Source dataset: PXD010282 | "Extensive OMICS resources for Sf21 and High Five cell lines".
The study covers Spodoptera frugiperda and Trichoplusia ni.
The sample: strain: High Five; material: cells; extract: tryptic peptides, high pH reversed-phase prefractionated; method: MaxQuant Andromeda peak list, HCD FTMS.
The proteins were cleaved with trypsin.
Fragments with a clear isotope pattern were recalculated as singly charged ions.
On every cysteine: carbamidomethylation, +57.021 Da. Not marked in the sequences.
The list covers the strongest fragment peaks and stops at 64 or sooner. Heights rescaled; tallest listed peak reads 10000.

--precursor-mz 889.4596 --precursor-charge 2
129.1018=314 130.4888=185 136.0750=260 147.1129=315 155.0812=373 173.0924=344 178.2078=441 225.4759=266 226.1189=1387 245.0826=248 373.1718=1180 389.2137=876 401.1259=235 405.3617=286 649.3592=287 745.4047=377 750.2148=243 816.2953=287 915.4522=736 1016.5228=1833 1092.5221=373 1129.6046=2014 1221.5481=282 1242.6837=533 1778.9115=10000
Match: ATAEYLLTHEFIGNAK - 0.99
Modified residues: none
Formula: C81H124N20O25
Monoisotopic mass: 1776.9046 Da
Precursor mass error: -0.0 ppm
Explained intensity: 41%
Stretches of unproven order: A1-T2, A3-E4, T8-E10, F11-I12, G13-A15
Explained peaks:
y1: 147.1129
y4: 389.2137
y6: 649.3592
y9: 1016.5228
y10: 1129.6046
y11: 1242.6837
b2: 173.0924
b4: 373.1718
y1-H2O: 129.1018
b2-H2O: 155.0812
b3-H2O: 226.1189
imm(Y): 136.0750